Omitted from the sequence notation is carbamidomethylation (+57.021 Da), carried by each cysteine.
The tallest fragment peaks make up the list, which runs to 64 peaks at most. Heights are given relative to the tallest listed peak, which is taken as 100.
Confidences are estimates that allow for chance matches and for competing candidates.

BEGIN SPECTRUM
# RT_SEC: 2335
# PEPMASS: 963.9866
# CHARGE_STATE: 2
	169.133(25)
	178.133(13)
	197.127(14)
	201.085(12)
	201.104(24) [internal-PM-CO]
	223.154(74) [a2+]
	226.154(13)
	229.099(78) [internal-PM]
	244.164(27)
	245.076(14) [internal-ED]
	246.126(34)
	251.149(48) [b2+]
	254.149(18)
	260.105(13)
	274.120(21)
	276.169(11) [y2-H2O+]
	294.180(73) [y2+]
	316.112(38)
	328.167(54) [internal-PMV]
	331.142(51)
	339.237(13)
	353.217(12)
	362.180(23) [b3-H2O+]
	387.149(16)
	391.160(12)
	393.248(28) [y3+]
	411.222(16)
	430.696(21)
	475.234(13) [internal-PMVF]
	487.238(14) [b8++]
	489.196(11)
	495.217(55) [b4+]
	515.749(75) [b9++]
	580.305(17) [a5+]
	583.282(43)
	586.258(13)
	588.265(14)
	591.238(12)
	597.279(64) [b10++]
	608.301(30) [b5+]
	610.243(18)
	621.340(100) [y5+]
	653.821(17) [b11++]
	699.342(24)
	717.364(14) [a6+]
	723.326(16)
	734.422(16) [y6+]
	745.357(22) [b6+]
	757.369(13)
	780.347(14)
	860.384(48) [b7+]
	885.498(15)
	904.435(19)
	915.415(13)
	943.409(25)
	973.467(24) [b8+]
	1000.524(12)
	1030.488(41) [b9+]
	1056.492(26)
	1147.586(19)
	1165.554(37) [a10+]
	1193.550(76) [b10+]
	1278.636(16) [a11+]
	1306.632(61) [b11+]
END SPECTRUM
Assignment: HIEDLHDLGYIPMVFK
Assignment confidence: 0.99
Calculated mass: 1925.9710 Da
Matched intensity: 63%
Cleavages seen: 11 of 15
Organism: Flavobacterium johnsoniae
Order not fixed by the main ion series: H1-I2, E3-D4, P12-M13, F15-K16

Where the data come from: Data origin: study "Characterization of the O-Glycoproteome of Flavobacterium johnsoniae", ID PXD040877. Source organism: Flavobacterium johnsoniae UW101. Sample conditions: strain: UW101; material: soluble fraction; extract: SDS-PAGE gel bands, trypsin digest. Proteins were digested with trypsin. Mass spectrometer used: Orbitrap Fusion Lumos.